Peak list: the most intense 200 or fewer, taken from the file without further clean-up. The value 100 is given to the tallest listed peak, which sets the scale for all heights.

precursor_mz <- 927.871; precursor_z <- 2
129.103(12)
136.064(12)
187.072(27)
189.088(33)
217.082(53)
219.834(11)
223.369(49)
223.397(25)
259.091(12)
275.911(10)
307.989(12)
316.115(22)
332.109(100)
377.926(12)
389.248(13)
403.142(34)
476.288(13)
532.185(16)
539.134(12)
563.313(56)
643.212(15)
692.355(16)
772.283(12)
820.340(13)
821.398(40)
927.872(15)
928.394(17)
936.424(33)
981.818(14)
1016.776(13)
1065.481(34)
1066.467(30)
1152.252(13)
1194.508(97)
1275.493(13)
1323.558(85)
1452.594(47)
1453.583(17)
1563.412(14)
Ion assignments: y(3) (389.248) | y(4) (476.288) | y(5) (563.313) | y(6) (692.355) | y(7) (821.398) | y(8) (936.424) | y(9) (1065.481) | y(10) (1194.508) | y(11) (1323.558) | y(12) (1452.594) | b(2) (217.082) | b(3) (332.109) | b(4) (403.142) | b(5) (532.185) | y(1)-H2O (129.103) | b(6)-H2O (643.212) | a(2) (189.088) | parent++ (927.872) | DA internal (187.072) | EE internal (259.091) | EDA internal (316.115)
Rank 1: SEDAEEEEDEESSNKK
How sure: very strong
Formula: C71H111N19O39
Theoretical neutral mass: 1853.7287 Da
Intensity explained: 72%
Cleavages seen: 12 of 15
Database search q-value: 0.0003
Protein: Nuclear localization sequence-binding protein (NSR1, P27476)
Residues: 143-158
Species: Saccharomyces cerevisiae
Order not fixed by the main ion series: S1-E2, N14-K16

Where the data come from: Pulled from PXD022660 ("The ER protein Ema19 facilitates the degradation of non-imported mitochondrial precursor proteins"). Organisms in this study: Chlamydomonas reinhardtii and Saccharomyces cerevisiae. Sample details: material: cell lysate; medium: full medium with 2% glucose; extract: GFP-Trap co-immunoprecipitation, on-bead tryptic digest. Proteins were digested with trypsin. Which instrument? Q Exactive HF. Peaks come from MaxQuant's processed lists, in which most multiply charged fragments are given as 1+.